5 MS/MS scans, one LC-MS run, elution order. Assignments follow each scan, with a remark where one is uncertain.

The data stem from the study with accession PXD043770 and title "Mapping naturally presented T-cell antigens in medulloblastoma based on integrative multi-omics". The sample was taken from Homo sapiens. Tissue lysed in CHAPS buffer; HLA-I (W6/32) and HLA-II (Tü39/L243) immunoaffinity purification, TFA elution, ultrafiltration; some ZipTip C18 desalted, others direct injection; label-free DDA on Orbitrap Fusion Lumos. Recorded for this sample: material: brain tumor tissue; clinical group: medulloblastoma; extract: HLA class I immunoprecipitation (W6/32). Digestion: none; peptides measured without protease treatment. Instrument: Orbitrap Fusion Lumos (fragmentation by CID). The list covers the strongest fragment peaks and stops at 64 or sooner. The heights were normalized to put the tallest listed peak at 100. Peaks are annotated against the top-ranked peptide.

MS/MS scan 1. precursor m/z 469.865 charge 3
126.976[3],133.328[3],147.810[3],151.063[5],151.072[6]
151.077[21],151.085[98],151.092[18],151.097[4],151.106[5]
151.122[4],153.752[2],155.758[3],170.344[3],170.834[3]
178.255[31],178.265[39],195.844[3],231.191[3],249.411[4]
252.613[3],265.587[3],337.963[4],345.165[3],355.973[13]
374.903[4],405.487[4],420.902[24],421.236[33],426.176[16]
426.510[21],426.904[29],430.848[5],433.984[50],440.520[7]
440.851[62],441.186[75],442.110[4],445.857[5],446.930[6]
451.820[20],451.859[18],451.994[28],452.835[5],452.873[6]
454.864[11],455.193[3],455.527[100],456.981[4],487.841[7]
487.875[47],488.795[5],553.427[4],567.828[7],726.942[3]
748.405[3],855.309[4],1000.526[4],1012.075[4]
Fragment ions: nothing assigned
Likeliest peptide: no reliable match

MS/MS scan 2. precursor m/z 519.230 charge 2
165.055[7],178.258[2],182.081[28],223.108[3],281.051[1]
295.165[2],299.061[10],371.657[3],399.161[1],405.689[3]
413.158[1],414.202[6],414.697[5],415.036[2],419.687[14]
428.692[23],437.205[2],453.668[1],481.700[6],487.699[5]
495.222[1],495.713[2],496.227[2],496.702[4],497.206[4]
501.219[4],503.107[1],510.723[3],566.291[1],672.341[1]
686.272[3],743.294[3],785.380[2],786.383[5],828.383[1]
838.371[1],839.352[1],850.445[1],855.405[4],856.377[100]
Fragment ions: nothing assigned
Likeliest peptide: no peptide assigned

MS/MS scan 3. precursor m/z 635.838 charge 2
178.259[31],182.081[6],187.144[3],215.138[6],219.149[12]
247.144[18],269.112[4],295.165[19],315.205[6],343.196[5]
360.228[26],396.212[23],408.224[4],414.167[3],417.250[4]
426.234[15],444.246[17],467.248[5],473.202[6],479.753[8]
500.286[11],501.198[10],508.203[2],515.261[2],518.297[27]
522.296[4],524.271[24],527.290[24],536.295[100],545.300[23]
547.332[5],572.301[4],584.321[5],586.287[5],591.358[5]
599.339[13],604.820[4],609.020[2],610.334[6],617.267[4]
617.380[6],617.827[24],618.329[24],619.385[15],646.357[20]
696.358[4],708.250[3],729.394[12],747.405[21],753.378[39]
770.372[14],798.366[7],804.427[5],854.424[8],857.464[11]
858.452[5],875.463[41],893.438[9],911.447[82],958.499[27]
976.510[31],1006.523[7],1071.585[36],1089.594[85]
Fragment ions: 182.081 y1 +Y; 295.165 y2 +L; 396.212 y3 +T; 467.248 y4 +A; 524.271 y5 +G; 696.358 y7 +AT; 753.378 y8 +G; 854.424 y9 +T; 911.447 y10 +G; 247.144 b2 +VF; 360.228 b3 +I; 417.250 b4 +G; 518.297 b5 +T; 646.357 b7 +GA; 747.405 b8 +T; 804.427 b9 +G; 875.463 b10 +A; 976.510 b11 +T; 1089.594 b12 +L; 893.438 y10-18; 1006.523 y11-18; 500.286 b5-18; 729.394 b8-18; 958.499 b11-18; 1071.585 b12-18; 219.149 a2; 187.144 TL-28 internal; 215.138 TL internal; 343.196 GATL internal
Likeliest peptide: VFIGTGATGATLY
ID confidence: secure, 99%

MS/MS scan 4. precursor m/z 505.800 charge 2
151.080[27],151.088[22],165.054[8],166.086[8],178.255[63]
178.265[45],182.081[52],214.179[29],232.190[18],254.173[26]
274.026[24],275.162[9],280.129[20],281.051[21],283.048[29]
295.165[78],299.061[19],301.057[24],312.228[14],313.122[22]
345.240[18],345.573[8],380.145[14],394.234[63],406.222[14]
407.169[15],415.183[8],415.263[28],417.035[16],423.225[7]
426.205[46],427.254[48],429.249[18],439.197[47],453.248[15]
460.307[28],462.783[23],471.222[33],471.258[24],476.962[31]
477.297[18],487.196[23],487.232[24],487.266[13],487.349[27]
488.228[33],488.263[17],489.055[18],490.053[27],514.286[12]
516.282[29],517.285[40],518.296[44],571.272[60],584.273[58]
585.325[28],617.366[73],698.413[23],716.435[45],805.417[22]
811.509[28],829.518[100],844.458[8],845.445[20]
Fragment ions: nothing assigned
Likeliest peptide: no peptide assigned

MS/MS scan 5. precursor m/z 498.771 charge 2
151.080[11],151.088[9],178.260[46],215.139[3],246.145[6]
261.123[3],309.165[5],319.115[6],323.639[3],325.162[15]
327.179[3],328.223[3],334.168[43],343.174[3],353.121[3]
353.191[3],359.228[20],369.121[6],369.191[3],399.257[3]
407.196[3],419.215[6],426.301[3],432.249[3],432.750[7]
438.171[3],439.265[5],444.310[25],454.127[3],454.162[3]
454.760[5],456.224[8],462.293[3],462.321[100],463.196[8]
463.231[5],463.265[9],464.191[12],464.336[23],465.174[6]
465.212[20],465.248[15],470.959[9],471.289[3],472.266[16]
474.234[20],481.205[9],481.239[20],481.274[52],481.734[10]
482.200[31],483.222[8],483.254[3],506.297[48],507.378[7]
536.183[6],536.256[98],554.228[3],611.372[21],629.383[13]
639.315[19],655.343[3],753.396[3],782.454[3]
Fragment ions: nothing assigned
Likeliest peptide: no peptide assigned